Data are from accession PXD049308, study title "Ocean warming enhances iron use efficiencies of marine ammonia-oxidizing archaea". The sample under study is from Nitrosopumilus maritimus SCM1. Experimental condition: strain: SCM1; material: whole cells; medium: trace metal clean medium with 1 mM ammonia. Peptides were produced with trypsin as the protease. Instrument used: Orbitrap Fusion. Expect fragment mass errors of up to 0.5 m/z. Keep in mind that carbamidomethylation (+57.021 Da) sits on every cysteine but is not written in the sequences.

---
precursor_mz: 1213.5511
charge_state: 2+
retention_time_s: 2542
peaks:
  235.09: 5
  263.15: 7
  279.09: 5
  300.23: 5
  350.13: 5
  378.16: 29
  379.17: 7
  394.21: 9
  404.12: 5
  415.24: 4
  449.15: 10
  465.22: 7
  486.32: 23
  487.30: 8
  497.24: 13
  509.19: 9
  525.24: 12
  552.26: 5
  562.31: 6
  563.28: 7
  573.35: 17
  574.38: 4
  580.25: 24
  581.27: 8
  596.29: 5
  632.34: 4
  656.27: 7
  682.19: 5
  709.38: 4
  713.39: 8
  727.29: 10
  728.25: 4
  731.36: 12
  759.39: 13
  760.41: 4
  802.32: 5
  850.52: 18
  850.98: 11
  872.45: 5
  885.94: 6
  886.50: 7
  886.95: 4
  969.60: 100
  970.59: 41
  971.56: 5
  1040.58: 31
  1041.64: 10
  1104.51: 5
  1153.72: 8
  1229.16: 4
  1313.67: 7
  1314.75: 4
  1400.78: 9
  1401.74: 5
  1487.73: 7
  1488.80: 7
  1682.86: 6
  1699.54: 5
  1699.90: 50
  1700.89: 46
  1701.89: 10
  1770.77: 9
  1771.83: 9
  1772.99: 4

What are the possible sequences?
1) FDDFMAPDSSCLAPLGESPLEK	0.99

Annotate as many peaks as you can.
486.32 = y4; 573.35 = y5; 759.39 = y7; 872.45 = y8; 969.60 = y9; 1040.58 = y10; 1153.72 = y11; 1313.67 = y12; 1400.78 = y13; 1487.73 = y14; 1699.90 = y16; 850.52 = y16++; 1770.77 = y17; 885.94 = y17++; 263.15 = b2; 378.16 = b3; 525.24 = b4; 656.27 = b5; 727.29 = b6; 1682.86 = y16-NH3; 709.38 = b6-H2O; 235.09 = a2; 350.13 = a3; 497.24 = a4; 379.17 = b3 isotope; 487.30 = y4 isotope; 574.38 = y5 isotope; 728.25 = b6 isotope; 760.41 = y7 isotope; 970.59 = y9 isotope; 1041.64 = y10 isotope; 1314.75 = y12 isotope; 1401.74 = y13 isotope; 1488.80 = y14 isotope; 1700.89 = y16 isotope; 1771.83 = y17 isotope

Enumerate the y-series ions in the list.
y4, y5, y7, y8, y9, y10, y11, y12, y13, y14, y16 and y17.

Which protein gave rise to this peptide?
Type 2 DNA topoisomerase 6 subunit B (top6B, A9A3P2), residues 410 to 431.